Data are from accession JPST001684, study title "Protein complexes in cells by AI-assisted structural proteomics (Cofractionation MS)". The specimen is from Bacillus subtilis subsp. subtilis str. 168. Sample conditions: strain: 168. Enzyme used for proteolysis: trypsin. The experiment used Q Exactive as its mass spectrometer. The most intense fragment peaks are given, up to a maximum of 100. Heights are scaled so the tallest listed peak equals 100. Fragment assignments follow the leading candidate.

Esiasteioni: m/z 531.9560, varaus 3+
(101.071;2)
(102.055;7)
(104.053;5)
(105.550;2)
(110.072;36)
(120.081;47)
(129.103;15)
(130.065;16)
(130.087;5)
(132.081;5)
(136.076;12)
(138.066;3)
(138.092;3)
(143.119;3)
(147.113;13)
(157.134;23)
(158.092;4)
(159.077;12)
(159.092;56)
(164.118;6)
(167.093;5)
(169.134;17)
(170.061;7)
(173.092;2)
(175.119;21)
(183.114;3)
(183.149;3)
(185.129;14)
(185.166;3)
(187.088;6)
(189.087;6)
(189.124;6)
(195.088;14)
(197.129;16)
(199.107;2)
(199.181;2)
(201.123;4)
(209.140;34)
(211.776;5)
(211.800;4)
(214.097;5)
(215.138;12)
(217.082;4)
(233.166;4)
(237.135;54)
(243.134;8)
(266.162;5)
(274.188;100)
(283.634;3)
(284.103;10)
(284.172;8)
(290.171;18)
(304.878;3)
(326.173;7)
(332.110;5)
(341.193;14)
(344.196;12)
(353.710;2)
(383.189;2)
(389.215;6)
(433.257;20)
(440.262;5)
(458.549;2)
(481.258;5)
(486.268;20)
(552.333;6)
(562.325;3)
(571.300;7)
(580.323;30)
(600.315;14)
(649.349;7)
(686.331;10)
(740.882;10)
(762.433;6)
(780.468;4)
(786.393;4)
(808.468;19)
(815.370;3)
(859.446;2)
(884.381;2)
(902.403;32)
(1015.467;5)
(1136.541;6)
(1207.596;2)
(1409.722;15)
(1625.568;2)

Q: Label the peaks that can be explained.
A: y1 +R = 175.12, y2 +V = 274.19, y3 +D = 389.22, y4 +P = 486.27, y5 +N = 600.32, y6 +W = 786.39, y12 = 1409.72, y13 2+ +A = 740.88, b2 +LA = 185.13, b8 = 808.47, y1-NH3 = 158.09, b6-H2O = 580.32, a2 = 157.13, a8 = 780.47, imm E = 102.06, imm W = 159.09

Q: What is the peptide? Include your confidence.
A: LAGERAPLWNPDVR
Reliability: almost certain

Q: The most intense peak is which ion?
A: The m/z 274.188 peak is y2, meaning the last 2 residues (VR), charge 1+.